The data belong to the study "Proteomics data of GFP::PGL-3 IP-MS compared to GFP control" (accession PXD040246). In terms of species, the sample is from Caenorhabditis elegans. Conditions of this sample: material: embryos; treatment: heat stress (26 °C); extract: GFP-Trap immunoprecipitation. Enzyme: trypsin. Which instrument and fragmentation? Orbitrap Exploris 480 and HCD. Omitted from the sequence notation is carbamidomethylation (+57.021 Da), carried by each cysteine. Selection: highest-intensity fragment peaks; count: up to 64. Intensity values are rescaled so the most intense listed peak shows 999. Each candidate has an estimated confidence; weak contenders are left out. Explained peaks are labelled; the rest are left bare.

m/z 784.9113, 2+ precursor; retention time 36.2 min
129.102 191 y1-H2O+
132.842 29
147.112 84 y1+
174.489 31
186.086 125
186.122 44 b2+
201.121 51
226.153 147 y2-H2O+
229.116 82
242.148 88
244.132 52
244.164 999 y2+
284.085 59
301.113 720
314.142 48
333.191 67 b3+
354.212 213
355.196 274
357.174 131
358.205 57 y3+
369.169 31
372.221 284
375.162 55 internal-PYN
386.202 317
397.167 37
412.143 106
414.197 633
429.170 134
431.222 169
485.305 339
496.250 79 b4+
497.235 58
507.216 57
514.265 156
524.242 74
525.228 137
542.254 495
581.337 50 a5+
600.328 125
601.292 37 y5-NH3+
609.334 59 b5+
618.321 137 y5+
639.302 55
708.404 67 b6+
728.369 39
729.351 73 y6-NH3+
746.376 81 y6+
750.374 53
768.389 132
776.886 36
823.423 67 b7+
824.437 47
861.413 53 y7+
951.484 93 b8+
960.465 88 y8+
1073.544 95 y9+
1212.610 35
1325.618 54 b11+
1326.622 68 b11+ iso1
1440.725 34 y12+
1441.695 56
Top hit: KGFYIVDQPYNPK 99%
Chemical formula: C75H109N17O20; Error: +2.9 ppm; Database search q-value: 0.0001; Protein: glutamate--tRNA ligase (ears-1, Q23315); Location: 674-686; Protein's organism: Caenorhabditis elegans; Observed mass: 1567.808 Da